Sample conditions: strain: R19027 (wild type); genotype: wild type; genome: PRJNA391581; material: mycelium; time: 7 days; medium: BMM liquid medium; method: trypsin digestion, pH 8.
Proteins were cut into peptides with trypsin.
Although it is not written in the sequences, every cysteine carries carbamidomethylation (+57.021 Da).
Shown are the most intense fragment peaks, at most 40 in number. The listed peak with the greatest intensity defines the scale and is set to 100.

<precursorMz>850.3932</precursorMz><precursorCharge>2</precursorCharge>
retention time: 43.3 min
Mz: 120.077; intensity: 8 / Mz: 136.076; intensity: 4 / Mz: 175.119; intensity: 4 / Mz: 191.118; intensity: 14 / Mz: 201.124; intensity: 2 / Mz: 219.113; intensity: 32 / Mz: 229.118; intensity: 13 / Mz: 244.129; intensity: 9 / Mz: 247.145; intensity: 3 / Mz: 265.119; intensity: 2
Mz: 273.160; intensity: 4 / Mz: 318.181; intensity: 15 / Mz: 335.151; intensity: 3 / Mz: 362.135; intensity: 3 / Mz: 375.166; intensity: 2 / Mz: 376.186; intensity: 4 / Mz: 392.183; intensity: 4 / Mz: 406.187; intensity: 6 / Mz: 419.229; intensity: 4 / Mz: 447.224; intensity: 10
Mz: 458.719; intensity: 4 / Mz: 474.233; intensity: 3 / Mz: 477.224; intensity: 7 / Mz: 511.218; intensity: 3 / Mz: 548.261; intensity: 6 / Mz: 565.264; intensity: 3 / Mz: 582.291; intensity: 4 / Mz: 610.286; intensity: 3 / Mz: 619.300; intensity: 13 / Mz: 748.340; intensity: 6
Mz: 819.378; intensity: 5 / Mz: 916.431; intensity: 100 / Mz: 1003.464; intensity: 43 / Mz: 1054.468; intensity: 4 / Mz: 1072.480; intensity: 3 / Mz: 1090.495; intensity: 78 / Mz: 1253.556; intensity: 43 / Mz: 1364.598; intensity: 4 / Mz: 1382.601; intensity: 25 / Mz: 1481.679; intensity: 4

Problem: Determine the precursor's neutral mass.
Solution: Neutral mass: 1698.772 Da; formula: (m/z − 1.00728) × 2.

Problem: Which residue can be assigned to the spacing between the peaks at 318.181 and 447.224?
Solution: That is a gap of 129.043, so it matches glutamate (E) (residue mass 129.043).

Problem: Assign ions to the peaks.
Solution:
175.119	y1
335.151	y2
406.187	y3
477.224	y4
548.261	y5
619.300	y6
748.340	y7
819.378	y8
916.431	y9
458.719	y9++
1003.464	y10
1090.495	y11
1253.556	y12
1382.601	y13
1481.679	y14
219.113	b2
318.181	b3
447.224	b4
610.286	b5
1072.480	y11-H2O
1364.598	y13-H2O
191.118	a2
419.229	a4
582.291	a5
201.124	internal-VE-CO
229.118	internal-VE
247.145	internal-FV
376.186	internal-FVE
392.183	internal-VEY
136.076	imm(Y)

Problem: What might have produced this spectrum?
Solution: AFVEYSSPAEAAAACR
Assignment confidence: 0.99

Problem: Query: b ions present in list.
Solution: b2, b3, b4 and b5.

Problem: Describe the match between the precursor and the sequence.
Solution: The error is +2.7 ppm, given a calculated m/z of 850.3909.

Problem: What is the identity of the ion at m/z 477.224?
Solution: m/z 477.224 is identified as y4, representing the last 4 residues (AACR), charge 1+.